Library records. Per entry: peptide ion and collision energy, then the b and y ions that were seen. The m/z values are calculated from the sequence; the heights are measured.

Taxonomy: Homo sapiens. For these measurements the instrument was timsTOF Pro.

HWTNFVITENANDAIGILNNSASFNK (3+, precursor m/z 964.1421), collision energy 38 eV
261.156 71 y2
408.224 77 y3
495.256 74 y4
554.293 46 y10++
566.293 61 y5
582.804 80 y11++
653.325 16 y6
657.317 69 b11++
686.305 87 b5
732.378 37 y14++
767.368 66 y7
771.852 48 b13++
785.373 64 b6
807.371 82 b14++
863.913 100 b15++
881.411 40 y8
892.424 40 b16++
898.457 30 b7
946.461 61 y18++
994.495 53 y9
996.985 66 y19++
999.505 35 b8
1128.547 24 b9
1164.601 51 y11
1277.685 21 y12
1577.792 42 y15

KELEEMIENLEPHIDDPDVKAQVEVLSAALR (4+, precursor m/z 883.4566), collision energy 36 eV
500.271 35 b4
615.308 81 b10++
630.393 24 y6
642.885 62 y12++
679.829 89 b11++
692.420 77 y13++
729.462 39 y7
798.459 71 y15++
853.427 75 b14++
855.973 100 y16++
858.504 40 y8
913.486 39 y17++
957.573 68 y9
968.454 82 b16++
1002.481 14 b8
1087.084 43 y20++
1116.524 66 b9
1124.028 59 b19++
1156.668 17 y11
1229.608 42 b10
1358.651 62 b11

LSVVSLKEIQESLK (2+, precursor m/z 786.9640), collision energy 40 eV
300.192 81 b3
604.330 93 y5
717.414 74 y6
846.457 70 y7
856.514 66 b8
969.598 11 b9
974.552 42 y8
1087.636 61 y9
1174.668 100 y10
1273.736 55 y11

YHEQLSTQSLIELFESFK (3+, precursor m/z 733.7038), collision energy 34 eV
294.181 55 y2
381.213 25 y3
430.172 36 b3
510.256 50 y4
537.746 59 b9++
558.231 26 b4
594.288 60 b10++
650.830 47 b11++
657.324 38 y5
671.315 100 b5
715.352 48 b12++
758.347 26 b6
770.408 54 y6
859.394 22 b7
899.451 43 y7
987.453 29 b8
1012.535 68 y8
1074.485 38 b9
1125.619 17 y9
1187.569 24 b10
1212.651 19 y10
1300.653 38 b11
1340.710 27 y11

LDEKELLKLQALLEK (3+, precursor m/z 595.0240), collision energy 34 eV
358.161 6 b3
389.239 89 y3
502.324 37 y4
573.361 35 y5
615.298 15 b5
641.374 50 b11++
649.408 40 y11++
701.419 57 y6
728.383 100 b6
777.977 74 y13++
814.503 59 y7
835.490 57 y14++
841.467 62 b7
942.598 46 y8
1055.682 33 y9

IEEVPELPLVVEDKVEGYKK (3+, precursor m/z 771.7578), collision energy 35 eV
243.134 48 b2
372.177 100 b3
471.245 27 b4
495.293 42 y4
568.298 34 b5
597.822 50 y10++
624.335 26 y5
697.340 18 b6
752.424 37 y13++
808.967 38 y14++
922.014 44 y16++
971.548 22 y17++
1036.070 55 y18++
1095.568 18 y9
1100.591 46 y19++
1293.705 9 y11
1503.842 23 y13

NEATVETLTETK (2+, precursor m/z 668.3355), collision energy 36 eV
244.093 17 b2
248.160 100 y2
315.130 49 b3
377.203 62 y3
416.178 48 b4
478.251 85 y4
591.335 56 y5
692.383 86 y6
821.425 46 y7
920.494 65 y8
1021.541 50 y9
1092.578 55 y10

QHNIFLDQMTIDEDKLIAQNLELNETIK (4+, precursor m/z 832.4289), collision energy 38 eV
434.719 62 b7++
490.287 59 y4
493.252 36 b4
498.749 93 b8++
537.295 94 y9++
564.269 81 b9++
604.330 60 y5
636.843 54 y11++
640.320 87 b5
717.414 46 y6
753.404 100 b6
846.457 47 y7
850.883 81 b14++
868.431 41 b7
871.488 52 y15++
959.541 27 y8
971.472 53 b16++
993.523 59 y17++
996.490 38 b8
1050.065 55 y18++
1063.533 85 b18++
1073.584 31 y9
1100.589 48 y19++
1127.530 35 b9
1127.562 27 b19++
1166.109 29 y20++
1184.584 57 b20++
1228.578 24 b10
1241.126 43 b21++
1272.679 18 y11
1385.763 48 y12

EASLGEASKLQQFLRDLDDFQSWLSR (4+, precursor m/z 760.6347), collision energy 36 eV
262.151 62 y2
561.314 45 y4
648.346 84 y5
658.304 57 b7
745.336 17 b8
776.405 72 y6
825.915 100 y13++
887.460 7 b16++
899.450 60 y14++
923.473 74 y7
986.515 34 b10
1001.516 64 b18++
1027.508 32 y16++
1038.500 37 y8
1084.050 63 y17++
1132.563 85 b20++
1153.527 32 y9
1191.614 58 y19++
1196.593 36 b21++
1240.109 6 b22++

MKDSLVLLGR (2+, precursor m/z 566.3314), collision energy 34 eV
375.170 55 b3
458.309 48 y4
462.202 32 b4
557.377 48 y5
575.286 20 b5
670.461 47 y6
757.493 100 y7
787.438 29 b7
872.520 83 y8
1000.615 23 y9

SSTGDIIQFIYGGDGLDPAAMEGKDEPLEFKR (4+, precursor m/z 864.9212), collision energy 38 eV
448.167 75 b5
561.251 59 b6
674.336 55 b7
674.349 64 y11++
739.869 100 y12++
789.462 72 y6
802.394 36 b8
859.433 83 y15++
916.946 52 y16++
918.504 56 y7
949.463 58 b9
1062.547 46 b10
1088.023 80 y20++
1116.534 69 y21++
1198.065 55 y22++

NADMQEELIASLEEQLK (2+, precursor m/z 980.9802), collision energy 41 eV
301.114 95 b3
388.255 37 y3
517.298 39 y4
560.213 41 b5
646.341 51 y5
689.256 98 b6
818.299 97 b7
846.457 63 y7
917.494 98 y8
931.383 65 b8
1030.578 81 y9
1044.467 46 b9
1115.504 27 b10
1143.662 52 y10
1272.705 46 y11
1401.747 100 y12

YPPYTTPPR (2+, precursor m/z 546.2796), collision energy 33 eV
369.224 100 y3
470.272 32 y4
571.320 65 y5
734.383 44 y6
831.436 42 y7
928.489 42 y8

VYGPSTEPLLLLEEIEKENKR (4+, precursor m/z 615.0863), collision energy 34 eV
263.139 41 b2
320.160 38 b3
417.257 23 y3
458.764 50 y7++
546.299 69 y4
587.807 78 y9++
605.293 58 b6
644.349 42 y10++
674.394 35 y5
700.891 100 y11++
734.336 26 b7
757.433 47 y12++
803.437 52 y6
813.975 29 y13++
831.388 24 b8
862.501 32 y14++
916.521 18 y7
927.023 41 y15++
944.472 25 b9
1045.564 43 y8
1057.556 10 b10
1174.606 24 y9
1513.858 11 y12